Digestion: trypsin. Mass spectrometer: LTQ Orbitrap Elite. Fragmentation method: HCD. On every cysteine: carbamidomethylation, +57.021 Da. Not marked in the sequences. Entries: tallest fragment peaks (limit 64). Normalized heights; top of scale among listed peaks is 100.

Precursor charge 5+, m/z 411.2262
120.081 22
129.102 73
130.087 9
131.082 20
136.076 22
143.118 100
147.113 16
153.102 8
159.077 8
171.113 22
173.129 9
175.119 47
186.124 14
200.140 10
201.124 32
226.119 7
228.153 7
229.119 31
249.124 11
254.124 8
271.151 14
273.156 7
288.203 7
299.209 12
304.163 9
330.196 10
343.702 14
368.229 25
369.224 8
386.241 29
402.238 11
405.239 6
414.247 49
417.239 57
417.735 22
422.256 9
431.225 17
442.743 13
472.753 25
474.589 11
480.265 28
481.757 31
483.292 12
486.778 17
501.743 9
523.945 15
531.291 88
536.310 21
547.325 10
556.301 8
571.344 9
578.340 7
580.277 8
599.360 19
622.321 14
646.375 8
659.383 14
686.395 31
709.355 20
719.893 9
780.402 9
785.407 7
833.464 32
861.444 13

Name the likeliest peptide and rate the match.
KGISPMNRPPLSDKNIER, 99%

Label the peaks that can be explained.
mz,ion
175.119,y(1)
186.124,b(2)
299.209,b(3)
304.163,y(2)
330.196,y(5)++
368.229,b(4)-H2O
386.241,b(4)
431.225,y(7)++
442.743,b(8)++
480.265,y(12)+++
483.292,b(5)
523.945,y(13)+++
531.291,y(4)
556.301,y(14)+++
659.383,y(5)
719.893,y(12)++
785.407,y(13)++
861.444,y(7)

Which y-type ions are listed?
y1, y2, y4, y5, y7, y12, y13 and y14.